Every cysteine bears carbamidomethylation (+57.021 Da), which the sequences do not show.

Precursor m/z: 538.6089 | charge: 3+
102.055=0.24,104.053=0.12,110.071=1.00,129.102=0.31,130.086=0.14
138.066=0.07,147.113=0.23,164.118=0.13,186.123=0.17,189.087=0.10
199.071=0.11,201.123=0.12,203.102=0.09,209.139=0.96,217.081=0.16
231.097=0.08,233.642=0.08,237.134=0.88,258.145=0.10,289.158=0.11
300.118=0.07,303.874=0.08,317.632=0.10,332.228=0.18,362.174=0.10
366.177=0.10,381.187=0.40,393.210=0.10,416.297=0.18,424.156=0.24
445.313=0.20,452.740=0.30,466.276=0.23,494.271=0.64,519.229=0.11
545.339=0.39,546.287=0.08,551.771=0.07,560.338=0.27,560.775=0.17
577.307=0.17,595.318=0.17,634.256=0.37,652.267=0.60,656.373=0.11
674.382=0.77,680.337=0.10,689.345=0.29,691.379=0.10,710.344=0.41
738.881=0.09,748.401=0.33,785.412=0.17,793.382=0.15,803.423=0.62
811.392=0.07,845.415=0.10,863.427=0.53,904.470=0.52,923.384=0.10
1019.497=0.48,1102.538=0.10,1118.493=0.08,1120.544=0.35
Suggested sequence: HVSGITDTEEERIK
P(correct): 0.99
PTMs: none
Chemical formula: C67H112N20O26
Calculated monoisotopic mass: 1612.8057 Da
Mass error: -0.5 ppm
Explained intensity: 72%
Bond coverage: 11 of 13
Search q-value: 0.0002
Protein: Myomesin-1 (MYOM1, P52179)
Protein positions: 147-160
Taxon: Homo sapiens
Measured neutral mass: 1612.805 Da
Order not shown by the fragments: S3-G4, R12-I13
Fragment matches:
110.071 → Imm-H
209.139 → a2
237.134 → b2
674.382 → y5
494.271 → b5
803.423 → y6
904.470 → y7
1019.497 → y8
710.344 → b7
381.187 → b4
545.339 → y4
1120.544 → y9
129.102 → y1-H2O
452.740 → y7 2+
689.345 → y12 2+
102.055 → Imm-E
147.113 → y1
466.276 → a5
416.297 → y3
577.307 → b6-H2O
595.318 → b6
785.412 → y6-H2O
560.775 → y9 2+
217.081 → internal-TD
793.382 → b8-H2O
130.086 → y1-NH3
289.158 → b6-H2O 2+
199.071 → internal-TD-H2O
656.373 → y5-H2O
680.337 → y12-H2O 2+
393.210 → y6-H2O 2+
189.087 → internal-TD-CO
1102.538 → y9-H2O
258.145 → internal-SGI
203.102 → internal-TE-CO
738.881 → y13 2+
231.097 → internal-TE
811.392 → b8
551.771 → y9-H2O 2+
Likely also present: EVHGNDVDGMDLGKK, charge 3, m/z 538.59; its peaks: y3 332.228, b3 366.177, y4 445.313, y5 560.338, b6 652.267, y6 691.379, y7 748.401, y8 863.427, b9 923.384

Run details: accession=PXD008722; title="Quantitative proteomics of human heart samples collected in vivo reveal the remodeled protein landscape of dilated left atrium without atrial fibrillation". The sample originates from Homo sapiens. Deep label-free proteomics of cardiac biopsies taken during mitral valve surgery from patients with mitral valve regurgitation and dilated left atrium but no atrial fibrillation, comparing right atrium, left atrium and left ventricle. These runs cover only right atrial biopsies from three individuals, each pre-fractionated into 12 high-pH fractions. Conditions of this sample: material: right atrium biopsy; clinical group: mitral valve regurgitation; fraction: 11. Digestion: trypsin. The fragmentation method was HCD, and the measurements were made on Q Exactive.